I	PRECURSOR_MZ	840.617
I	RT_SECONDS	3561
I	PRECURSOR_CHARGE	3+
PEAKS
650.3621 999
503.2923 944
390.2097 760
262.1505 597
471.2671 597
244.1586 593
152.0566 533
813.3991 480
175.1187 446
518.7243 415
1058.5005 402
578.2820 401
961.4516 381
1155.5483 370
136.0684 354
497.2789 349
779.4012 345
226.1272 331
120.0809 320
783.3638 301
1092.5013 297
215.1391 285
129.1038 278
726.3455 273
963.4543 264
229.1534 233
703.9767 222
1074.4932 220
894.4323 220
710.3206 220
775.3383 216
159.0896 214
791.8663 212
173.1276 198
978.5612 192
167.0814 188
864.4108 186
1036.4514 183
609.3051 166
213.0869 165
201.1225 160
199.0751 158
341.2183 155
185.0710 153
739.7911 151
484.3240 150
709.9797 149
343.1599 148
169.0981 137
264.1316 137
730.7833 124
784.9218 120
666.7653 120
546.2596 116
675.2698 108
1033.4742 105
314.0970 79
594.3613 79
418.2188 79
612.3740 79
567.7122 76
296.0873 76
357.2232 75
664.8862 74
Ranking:
1) SRINS[Phospho]S[Phospho]GES[Phospho]GDES[Phospho]DEFLQSR [highly likely, 90%]
Modified residues: phosphorylation on S5, phosphorylation on S6, phosphorylation on S9 and phosphorylation on S13
Chemical formula: C87H142N28O51P4
Share of listed intensity explained: 36%
Cleavages seen: 9 of 19
Species: Homo sapiens
Precursor neutral mass: 2518.829 Da
Explained peaks:
immonium F: 120.0809
y1: 175.1187
b2-H2O: 226.1272
y2: 262.1505
b3: 357.2232
y3: 390.2097
b4: 471.2671
y4: 503.2923
y5: 650.3621
y6: 779.4012
y7: 894.4323
y8-H3PO4: 963.4543
y9-H3PO4: 1092.5013

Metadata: Species: Homo sapiens. The sample: material: cancer cell line. The sample was digested using trypsin. Measurements were performed with Q Exactive Plus as the instrument.